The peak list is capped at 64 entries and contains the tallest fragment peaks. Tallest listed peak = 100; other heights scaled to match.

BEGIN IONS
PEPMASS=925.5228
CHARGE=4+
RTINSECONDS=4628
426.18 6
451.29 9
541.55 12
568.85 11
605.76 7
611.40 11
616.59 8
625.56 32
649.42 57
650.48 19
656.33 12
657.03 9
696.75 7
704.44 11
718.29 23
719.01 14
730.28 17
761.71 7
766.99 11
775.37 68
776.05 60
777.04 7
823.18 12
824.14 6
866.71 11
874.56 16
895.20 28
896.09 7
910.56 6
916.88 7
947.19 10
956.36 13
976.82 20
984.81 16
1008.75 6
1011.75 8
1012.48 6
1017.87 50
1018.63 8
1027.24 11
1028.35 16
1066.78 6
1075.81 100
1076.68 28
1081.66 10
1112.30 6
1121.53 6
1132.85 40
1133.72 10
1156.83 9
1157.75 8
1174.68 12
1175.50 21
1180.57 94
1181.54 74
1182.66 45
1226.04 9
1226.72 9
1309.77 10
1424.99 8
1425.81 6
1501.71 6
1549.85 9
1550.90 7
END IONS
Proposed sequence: (+304.21)-NK(+304.21)PTSLWNPTYGSWFTEK(+304.21)PTK(+304.21) [very strong, 99%]
Elemental formula: C148[13C]28H268N32[15N]8O45 | Monoisotopic mass: 3698.0614 Da | Precursor mass error: +0.2 ppm | Organism: Homo sapiens | Observed mass: 3698.062 Da
Matched peaks: 426.18 b2++ | 451.29 y1 | 541.55 y4++ | 568.85 b5++ | 625.56 b6++ | 649.42 y3 | 650.48 y3 iso1 | 656.33 y6++ | 718.29 b7++ | 730.28 y7++ | 775.37 b8++ | 823.18 y8++ | 866.71 y9++ | 874.56 b10++ | 895.20 y10++ | 947.19 b11-H2O++ | 956.36 b11++ | 976.82 y11++ | 984.81 b12++ | 1017.87 b18+++ | 1027.24 y12++ | 1028.35 b13++ | 1066.78 y13-H2O++ | 1075.81 y13++ | 1081.66 y4 | 1112.30 b14-H2O++ | 1132.85 y14++ | 1226.04 y15++ | 1309.77 b17++ | 1424.99 y19++ | 1549.85 b8 | 1550.90 b8 iso1

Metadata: Species of origin: Homo sapiens. Sample details: strain: neuroblastoma cell line expressing inducible ALK-BirA*; material: cells; extract: streptavidin pull-down of biotinylated proteins. Digestion of the proteins employed trypsin. Setup: Orbitrap Fusion Lumos, CID. Fragment m/z values are accurate only to about 0.5.